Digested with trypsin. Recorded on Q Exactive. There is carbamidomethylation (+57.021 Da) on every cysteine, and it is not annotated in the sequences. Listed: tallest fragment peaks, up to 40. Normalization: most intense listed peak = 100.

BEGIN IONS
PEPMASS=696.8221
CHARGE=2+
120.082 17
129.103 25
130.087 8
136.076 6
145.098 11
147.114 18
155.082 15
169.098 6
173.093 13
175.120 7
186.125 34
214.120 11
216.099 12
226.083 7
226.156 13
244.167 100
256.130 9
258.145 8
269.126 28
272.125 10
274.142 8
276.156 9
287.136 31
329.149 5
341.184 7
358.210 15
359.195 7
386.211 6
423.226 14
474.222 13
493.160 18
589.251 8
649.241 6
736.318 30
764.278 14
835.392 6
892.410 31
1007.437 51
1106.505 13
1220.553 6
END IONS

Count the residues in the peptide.
13 residues long.

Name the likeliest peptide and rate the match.
1) ATNVDGVFDDDPK, high

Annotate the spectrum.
{"y2+": 244.17, "y9+": 1007.44, "NV-CO internal": 186.13, "b3+": 287.14, "y8+": 892.41, "y6+": 736.32, "b3-H2O+": 269.13, "y1-H2O+": 129.10, "FDDD internal": 493.16, "y1+": 147.11, "imm F": 120.08, "b2-H2O+": 155.08, "y10+": 1106.51, "b2+": 173.09, "y2-H2O+": 226.16, "y4+": 474.22, "TN internal": 216.10, "NV internal": 214.12, "a2+": 145.10, "VDG internal": 272.13, "y5+": 589.25, "y1-NH3+": 130.09, "y3+": 359.20, "y3-H2O+": 341.18, "y7+": 835.39, "y11+": 1220.55, "NVD internal": 329.15}

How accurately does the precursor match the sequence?
Theoretical m/z = 696.8175, thus error = +6.6 ppm.

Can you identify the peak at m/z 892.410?
The identity of the m/z 892.410 peak is y8+: the last 8 residues (GVFDDDPK), charge 1+.

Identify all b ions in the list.
b2 and b3.

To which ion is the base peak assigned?
m/z 244.167 corresponds to y2+, i.e. the last 2 residues (PK), charge 1+.